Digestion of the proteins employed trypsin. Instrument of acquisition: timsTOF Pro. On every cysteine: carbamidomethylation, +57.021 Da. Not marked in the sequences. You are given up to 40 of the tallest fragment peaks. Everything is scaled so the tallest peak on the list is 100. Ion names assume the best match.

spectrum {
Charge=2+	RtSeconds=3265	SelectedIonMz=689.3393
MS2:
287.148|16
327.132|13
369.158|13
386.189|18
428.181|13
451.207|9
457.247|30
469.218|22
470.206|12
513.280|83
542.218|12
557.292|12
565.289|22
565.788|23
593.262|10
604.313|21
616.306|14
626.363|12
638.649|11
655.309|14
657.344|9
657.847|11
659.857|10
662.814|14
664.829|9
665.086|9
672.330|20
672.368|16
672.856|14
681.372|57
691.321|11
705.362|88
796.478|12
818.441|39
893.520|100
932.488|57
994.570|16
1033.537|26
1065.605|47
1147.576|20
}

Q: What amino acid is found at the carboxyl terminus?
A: K, lysine.

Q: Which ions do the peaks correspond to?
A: 457.25 = y3, 604.31 = y4, 705.36 = y5, 818.44 = y6, 932.49 = y7, 1033.54 = y8, 1147.58 = y9, 565.29 = y9-H2O++, 616.31 = y10-NH3++, 327.13 = b3-H2O, 428.18 = b4-H2O, 542.22 = b5-H2O, 655.31 = b6-H2O, 565.79 = y9-H2O++ isotope

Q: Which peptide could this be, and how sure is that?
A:
* ETNTNITFFYK - very high, 99%

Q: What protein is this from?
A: K Homology domain-containing protein (XAT740_LOCUS43156, A0A815X9C5, Adineta ricciae), residues 158 to 168 (not unique: other genes encoding it, 2).